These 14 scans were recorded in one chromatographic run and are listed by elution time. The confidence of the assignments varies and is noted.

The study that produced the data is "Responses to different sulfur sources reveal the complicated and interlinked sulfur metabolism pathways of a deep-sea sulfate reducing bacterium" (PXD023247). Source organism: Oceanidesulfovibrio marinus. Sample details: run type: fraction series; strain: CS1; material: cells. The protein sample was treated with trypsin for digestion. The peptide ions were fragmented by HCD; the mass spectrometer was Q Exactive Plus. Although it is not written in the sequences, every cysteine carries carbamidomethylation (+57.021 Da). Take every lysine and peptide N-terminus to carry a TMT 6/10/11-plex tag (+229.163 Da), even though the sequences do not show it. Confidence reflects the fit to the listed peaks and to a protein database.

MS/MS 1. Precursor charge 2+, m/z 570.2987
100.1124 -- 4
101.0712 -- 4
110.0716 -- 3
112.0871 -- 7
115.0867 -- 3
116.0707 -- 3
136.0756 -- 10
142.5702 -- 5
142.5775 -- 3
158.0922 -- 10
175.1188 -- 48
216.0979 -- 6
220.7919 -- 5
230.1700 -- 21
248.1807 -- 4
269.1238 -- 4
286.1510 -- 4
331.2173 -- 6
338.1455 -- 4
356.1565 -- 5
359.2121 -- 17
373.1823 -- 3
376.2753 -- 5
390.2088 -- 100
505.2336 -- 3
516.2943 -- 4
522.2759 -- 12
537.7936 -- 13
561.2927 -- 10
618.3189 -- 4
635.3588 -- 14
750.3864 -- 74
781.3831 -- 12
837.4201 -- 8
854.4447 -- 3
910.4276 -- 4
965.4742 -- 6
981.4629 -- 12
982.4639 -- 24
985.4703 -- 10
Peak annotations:
175.1188: y1
390.2088: y3
505.2336: y4
618.3189: y5
781.3831: y6
359.2121: b1
522.2759: b2
635.3588: b3
750.3864: b4
837.4201: b5
965.4742: b6
158.0922: y1-NH3
286.1510: y2-NH3
373.1823: y3-NH3
331.2173: a1
561.2927: p-H2O^2+
216.0979: internal SQ
101.0712: Q immonium
112.0871: R-NH3 immonium
136.0756: Y immonium
230.1700: tag ion
Peptide matches:
1) EYLDSQR (0.99)

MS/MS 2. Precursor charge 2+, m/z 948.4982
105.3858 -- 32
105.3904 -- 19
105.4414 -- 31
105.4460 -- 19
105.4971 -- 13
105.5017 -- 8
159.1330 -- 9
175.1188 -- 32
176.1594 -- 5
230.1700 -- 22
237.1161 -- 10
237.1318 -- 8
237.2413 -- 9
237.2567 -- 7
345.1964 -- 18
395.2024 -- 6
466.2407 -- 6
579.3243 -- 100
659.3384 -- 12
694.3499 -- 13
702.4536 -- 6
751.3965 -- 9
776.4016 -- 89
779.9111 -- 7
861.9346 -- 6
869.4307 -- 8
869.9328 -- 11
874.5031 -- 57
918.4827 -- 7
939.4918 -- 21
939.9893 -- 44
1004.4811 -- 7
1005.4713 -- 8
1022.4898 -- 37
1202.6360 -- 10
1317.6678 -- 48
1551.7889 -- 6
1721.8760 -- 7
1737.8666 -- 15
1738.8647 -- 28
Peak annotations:
175.1188: y1
395.2024: y3
466.2407: y4
579.3243: y5
694.3499: y6
1022.4898: y9
1551.7889: y12
776.4016: y12^2+
345.1964: b1
702.4536: b2
874.5031: b4
1202.6360: b7
1317.6678: b8
659.3384: b8^2+
751.3965: b10^2+
779.9111: b11^2+
1721.8760: b12
1004.4811: y9-H2O
1005.4713: y9-NH3
939.4918: p-H2O^2+
939.9893: p-NH3^2+
230.1700: tag ion
Peptide matches:
1) DKGDQAEDLAGYR (0.99)

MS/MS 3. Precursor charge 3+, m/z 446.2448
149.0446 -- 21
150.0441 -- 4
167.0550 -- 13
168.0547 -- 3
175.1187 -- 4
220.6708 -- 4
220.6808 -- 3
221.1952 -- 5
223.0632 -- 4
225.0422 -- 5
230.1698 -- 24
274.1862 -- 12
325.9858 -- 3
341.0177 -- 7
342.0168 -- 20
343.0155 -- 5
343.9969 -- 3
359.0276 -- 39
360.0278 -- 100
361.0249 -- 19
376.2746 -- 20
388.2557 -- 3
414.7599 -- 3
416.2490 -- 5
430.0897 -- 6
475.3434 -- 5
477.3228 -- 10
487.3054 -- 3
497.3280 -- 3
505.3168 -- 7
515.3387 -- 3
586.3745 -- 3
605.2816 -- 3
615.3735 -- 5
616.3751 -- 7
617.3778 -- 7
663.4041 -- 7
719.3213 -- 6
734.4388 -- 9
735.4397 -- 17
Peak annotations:
376.2746: y1
505.3168: y2
605.2816: b3
719.3213: b4
487.3054: y2-H2O
230.1698: tag ion
Peptide matches:
1) EMDNIEK (0.90)

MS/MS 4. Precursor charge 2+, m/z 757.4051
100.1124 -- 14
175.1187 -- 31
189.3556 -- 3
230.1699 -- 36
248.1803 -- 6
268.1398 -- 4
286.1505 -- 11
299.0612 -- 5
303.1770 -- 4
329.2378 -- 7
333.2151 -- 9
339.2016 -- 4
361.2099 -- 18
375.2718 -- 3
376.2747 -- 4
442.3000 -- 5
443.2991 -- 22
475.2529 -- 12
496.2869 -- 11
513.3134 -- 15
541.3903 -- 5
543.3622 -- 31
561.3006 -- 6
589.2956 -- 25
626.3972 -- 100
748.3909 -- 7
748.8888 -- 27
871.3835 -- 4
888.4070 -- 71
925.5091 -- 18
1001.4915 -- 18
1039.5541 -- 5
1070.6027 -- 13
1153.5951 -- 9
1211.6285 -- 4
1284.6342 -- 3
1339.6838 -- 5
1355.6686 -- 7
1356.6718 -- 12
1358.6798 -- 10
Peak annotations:
175.1187: y1
303.1770: y2
513.3134: y4
626.3972: y5
925.5091: y8
1039.5541: y9
1153.5951: y10
361.2099: b1
475.2529: b2
589.2956: b3
888.4070: b6
1001.4915: b7
1211.6285: b9
1339.6838: b10
286.1505: y2-NH3
496.2869: y4-NH3
871.3835: b6-NH3
333.2151: a1
561.3006: a3
748.3909: p-H2O^2+
748.8888: p-NH3^2+
339.2016: internal PIQ
230.1699: tag ion
Peptide matches:
1) MNNPSDLPIQR (0.99)

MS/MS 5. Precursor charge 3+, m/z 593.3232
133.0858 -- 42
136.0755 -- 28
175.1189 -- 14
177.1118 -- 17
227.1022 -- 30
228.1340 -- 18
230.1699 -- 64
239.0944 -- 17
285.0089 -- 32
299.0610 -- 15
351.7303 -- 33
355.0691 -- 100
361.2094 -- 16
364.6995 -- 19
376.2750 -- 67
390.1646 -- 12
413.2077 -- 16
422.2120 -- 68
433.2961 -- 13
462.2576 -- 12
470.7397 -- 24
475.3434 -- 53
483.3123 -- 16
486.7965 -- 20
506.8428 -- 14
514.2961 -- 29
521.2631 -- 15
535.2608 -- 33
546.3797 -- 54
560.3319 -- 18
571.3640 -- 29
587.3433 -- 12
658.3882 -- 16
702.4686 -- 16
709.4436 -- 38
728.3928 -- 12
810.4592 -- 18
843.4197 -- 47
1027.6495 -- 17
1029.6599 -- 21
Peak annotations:
376.2750: y1
475.3434: y2
546.3797: y3
709.4436: y4
514.2961: b2
728.3928: b4
364.6995: b4^2+
843.4197: b5
422.2120: b5^2+
470.7397: b6^2+
535.2608: b7^2+
413.2077: b5-H2O^2+
227.1022: internal PE
390.1646: internal PEY
136.0755: Y immonium
230.1699: tag ion
Peptide matches:
1) FHVDDPEYAVK (0.99)

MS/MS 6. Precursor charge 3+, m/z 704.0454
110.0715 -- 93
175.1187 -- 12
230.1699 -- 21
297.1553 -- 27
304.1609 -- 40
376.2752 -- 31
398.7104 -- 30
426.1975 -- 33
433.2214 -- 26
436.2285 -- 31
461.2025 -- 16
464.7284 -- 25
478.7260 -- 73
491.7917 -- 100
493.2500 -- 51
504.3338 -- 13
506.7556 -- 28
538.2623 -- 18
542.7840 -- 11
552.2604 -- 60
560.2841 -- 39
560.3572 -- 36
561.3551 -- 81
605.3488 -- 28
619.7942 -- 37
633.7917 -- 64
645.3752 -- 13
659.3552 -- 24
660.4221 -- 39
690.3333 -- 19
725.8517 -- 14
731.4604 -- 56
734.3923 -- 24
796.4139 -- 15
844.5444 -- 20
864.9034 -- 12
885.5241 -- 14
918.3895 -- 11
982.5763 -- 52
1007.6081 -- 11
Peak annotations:
376.2752: y1
504.3338: y2
561.3551: y3
660.4221: y4
731.4604: y5
844.5444: y6
1007.6081: y7
560.2841: b3
659.3552: b4
796.4139: b5
398.7104: b5^2+
478.7260: b6^2+
552.2604: b7^2+
633.7917: b8^2+
690.3333: b9^2+
725.8517: b10^2+
110.0715: H immonium
230.1699: tag ion
Peptide matches:
1) NTDVHCFYIAVGQK (0.99)

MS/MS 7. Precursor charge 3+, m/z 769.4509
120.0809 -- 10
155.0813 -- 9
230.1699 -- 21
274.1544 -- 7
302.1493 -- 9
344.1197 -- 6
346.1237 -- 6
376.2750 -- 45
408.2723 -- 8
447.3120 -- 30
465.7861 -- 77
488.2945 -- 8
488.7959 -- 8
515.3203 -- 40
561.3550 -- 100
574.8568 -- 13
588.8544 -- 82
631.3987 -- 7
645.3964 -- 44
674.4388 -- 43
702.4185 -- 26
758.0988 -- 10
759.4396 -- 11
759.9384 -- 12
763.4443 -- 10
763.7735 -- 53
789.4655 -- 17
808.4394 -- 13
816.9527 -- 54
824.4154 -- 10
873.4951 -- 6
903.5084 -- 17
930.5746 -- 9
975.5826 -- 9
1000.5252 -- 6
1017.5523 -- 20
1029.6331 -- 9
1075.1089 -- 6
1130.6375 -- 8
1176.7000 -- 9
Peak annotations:
376.2750: y1
447.3120: y2
561.3550: y3
674.4388: y4
789.4655: y5
903.5084: y6
1017.5523: y7
1130.6375: y8
408.2723: b3^2+
465.7861: b4^2+
1029.6331: b5
515.3203: b5^2+
1176.7000: b6
588.8544: b6^2+
645.3964: b7^2+
702.4185: b8^2+
759.4396: b9^2+
816.9527: b10^2+
873.4951: b11^2+
1000.5252: y7-NH3
808.4394: b10-NH3^2+
763.4443: p-H2O^3+
763.7735: p-NH3^3+
344.1197: internal NND
120.0809: F immonium
230.1699: tag ion
759.9384: b9^2+ iso1
Peptide matches:
1) KVEDVFLNNDINAK (0.99)

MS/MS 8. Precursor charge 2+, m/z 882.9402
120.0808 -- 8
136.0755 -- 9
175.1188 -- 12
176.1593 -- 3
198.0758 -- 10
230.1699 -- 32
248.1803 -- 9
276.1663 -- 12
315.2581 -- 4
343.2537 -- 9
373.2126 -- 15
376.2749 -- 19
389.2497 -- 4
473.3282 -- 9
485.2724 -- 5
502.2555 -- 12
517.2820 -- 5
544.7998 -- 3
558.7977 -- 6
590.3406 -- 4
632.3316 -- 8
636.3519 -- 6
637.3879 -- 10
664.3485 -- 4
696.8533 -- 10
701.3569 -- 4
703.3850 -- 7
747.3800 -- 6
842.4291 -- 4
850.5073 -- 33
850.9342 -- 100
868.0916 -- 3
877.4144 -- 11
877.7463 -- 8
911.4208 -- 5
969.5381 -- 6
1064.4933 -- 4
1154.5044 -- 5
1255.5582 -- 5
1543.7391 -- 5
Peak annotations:
376.2749: y1
637.3879: y3
517.2820: b3
664.3485: b4
1064.4933: b8-CH4SO
636.3519: a4
850.9342: p-CH4SO^2+
120.0808: F immonium
230.1699: tag ion
Peptide matches:
1) GTEFM[Oxidation]AMDNFK (0.55)
2) GTEFMAM[Oxidation]DNFK (0.35)
These differ only in where the modification sits.

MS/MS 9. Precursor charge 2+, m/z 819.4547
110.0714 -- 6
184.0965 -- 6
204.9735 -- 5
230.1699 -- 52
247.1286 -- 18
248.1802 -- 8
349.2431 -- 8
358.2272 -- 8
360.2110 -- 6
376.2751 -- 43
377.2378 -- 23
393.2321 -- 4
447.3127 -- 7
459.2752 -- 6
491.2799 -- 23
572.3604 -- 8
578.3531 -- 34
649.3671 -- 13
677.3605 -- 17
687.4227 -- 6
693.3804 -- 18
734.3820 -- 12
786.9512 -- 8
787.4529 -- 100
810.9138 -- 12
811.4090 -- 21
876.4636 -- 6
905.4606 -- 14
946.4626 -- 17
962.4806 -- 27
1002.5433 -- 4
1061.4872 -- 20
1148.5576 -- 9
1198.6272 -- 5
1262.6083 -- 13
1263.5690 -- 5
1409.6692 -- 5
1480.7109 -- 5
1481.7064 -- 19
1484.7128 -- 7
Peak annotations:
376.2751: y1
358.2272: b1
459.2752: b2
572.3604: b3
687.4227: y4-CH4SO
1002.5433: y6-CH4SO
1198.6272: b8-CH4SO
787.4529: p-CH4SO^2+
230.1699: tag ion
Peptide matches:
1) QTIWEM[Oxidation]LDK (0.90)
Another precursor seems to contribute: FNWGPDDMAK, 2+, precursor 819.93. Ions: y2 447.3127, b2 491.2799, y3 578.3531, b3 677.3605, y4 693.3804, b4 734.3820, y6 905.4606, b6 946.4626, y7 962.4806, b7 1061.4872, y8 1148.5576, y9 1262.6083, b9 1263.5690

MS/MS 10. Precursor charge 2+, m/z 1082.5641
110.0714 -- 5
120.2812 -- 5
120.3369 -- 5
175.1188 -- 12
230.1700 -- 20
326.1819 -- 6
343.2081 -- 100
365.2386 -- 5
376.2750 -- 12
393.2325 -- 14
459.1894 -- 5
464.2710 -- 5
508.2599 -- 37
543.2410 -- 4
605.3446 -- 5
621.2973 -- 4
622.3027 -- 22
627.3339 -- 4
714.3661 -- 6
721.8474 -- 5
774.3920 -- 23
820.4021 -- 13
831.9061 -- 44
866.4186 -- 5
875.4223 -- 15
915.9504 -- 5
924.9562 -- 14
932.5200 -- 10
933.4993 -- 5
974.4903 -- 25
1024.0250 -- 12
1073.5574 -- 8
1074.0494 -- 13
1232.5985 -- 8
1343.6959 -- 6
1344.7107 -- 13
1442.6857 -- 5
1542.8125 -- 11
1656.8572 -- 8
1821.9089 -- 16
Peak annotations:
175.1188: y1
343.2081: y3
621.2973: y5
932.5200: y8
1344.7107: y12
1542.8125: y14
1656.8572: y15
393.2325: b1
508.2599: b2
622.3027: b3
820.4021: b5
1232.5985: b9
1821.9089: b14
326.1819: y3-NH3
365.2386: a1
1073.5574: p-H2O^2+
1074.0494: p-NH3^2+
230.1700: tag ion
Peptide matches:
1) YDNPTPTVDVVIYDPAR (0.99)

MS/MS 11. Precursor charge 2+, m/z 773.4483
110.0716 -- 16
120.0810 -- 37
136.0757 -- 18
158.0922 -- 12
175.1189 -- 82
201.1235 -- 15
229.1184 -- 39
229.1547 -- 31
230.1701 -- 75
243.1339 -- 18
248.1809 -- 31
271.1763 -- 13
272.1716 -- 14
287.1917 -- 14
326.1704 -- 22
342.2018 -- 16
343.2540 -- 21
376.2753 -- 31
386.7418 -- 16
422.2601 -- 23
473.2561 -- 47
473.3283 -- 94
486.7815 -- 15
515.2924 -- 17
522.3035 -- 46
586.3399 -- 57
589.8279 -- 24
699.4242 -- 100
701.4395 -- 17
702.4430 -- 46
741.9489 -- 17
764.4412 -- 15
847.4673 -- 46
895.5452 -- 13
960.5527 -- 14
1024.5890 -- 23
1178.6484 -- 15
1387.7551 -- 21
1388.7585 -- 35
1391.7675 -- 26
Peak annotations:
175.1189: y1
522.3035: y4
847.4673: y7
960.5527: y8
287.1917: b1
473.2561: b3
586.3399: b4
699.4242: b5
895.5452: b7
1024.5890: b8
158.0922: y1-NH3
271.1763: y2-NH3
764.4412: p-H2O^2+
201.1235: internal SL
229.1184: internal VE
243.1339: internal EI
326.1704: internal PVE
120.0810: F immonium
230.1701: tag ion
Peptide matches:
1) GGEIIPVEFSLR (0.99)

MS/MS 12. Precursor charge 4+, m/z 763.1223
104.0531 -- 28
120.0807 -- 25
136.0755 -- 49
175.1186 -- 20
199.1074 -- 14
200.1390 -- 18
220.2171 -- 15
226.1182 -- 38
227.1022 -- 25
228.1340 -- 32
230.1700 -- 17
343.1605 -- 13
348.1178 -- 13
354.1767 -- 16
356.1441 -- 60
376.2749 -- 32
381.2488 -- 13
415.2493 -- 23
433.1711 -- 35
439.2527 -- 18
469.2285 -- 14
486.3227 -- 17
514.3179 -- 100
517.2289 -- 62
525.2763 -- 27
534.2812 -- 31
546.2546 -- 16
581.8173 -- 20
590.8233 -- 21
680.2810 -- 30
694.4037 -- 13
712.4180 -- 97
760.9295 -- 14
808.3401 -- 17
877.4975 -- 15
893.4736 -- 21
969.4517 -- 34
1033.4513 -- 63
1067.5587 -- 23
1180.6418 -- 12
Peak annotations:
175.1186: y1
680.2810: y5
808.3401: y6
1033.4513: y8
517.2289: y8^2+
415.2493: b2
514.3179: b3
712.4180: b5
1067.5587: b8
1180.6418: b9
969.4517: y8-CH4SO
694.4037: b5-H2O
486.3227: a3
199.1074: internal PT
200.1390: internal LN-CO
226.1182: internal PQ
227.1022: internal PE
228.1340: internal LN
343.1605: internal NID
354.1767: internal PQQ
356.1441: internal PEE
469.2285: internal PEEL
104.0531: M immonium
136.0755: Y immonium
230.1700: tag ion
Peptide matches:
1) ANVPTPEELLNIDYSMPQQGWM[Oxidation]DR (0.90)

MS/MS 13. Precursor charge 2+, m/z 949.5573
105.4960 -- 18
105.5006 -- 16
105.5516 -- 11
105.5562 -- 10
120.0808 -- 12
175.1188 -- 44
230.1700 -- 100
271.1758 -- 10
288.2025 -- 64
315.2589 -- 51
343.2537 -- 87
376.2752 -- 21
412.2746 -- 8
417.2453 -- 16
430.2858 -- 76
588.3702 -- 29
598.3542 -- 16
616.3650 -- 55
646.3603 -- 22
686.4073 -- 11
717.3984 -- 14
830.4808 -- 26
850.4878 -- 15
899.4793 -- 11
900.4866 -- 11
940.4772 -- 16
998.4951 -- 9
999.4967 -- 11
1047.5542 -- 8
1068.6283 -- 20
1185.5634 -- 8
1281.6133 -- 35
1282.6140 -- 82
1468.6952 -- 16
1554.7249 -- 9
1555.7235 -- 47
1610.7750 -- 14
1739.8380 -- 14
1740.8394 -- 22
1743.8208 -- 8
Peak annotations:
376.2752: y1
686.4073: y3
1068.6283: y7
646.3603: b4
717.3984: b5
830.4808: b6
120.0808: F immonium
230.1700: tag ion
Peptide matches:
1) TLSDALPTAIFYK (0.85)
Another precursor seems to contribute: ISWPGEFFSAEEIR, 2+, precursor 948.99. Ions: y1 175.1188, y2 288.2025, y3 417.2453, b2 430.2858, b3 616.3650, b6 899.4793, y8 998.4951, y11 1281.6133, y13 1554.7249

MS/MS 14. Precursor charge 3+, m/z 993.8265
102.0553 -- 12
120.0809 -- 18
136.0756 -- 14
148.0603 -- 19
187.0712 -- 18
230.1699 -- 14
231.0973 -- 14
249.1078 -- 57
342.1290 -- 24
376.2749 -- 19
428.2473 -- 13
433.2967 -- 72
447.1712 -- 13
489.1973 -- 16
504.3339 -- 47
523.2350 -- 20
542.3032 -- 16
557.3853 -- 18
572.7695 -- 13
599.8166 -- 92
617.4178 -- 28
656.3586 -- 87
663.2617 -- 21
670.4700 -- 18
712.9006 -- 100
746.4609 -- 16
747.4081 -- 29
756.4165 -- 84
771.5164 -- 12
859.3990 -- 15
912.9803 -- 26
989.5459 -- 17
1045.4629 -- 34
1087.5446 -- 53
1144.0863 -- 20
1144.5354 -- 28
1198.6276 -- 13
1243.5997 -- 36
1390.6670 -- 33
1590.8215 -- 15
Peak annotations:
148.0603: y1
249.1078: y2
428.2473: b6^2+
542.3032: b8^2+
1198.6276: b9
599.8166: b9^2+
656.3586: b10^2+
712.9006: b11^2+
756.4165: b12^2+
912.9803: b15^2+
1087.5446: b18^2+
1144.0863: b19^2+
231.0973: y2-H2O
447.1712: y4-H2O
747.4081: b12-H2O^2+
187.0712: internal AD
663.2617: internal PSEYAD
102.0553: E immonium
136.0756: Y immonium
230.1699: tag ion
Peptide matches:
1) IRPSGDLDDLLSPSEYADLVESETE (0.90)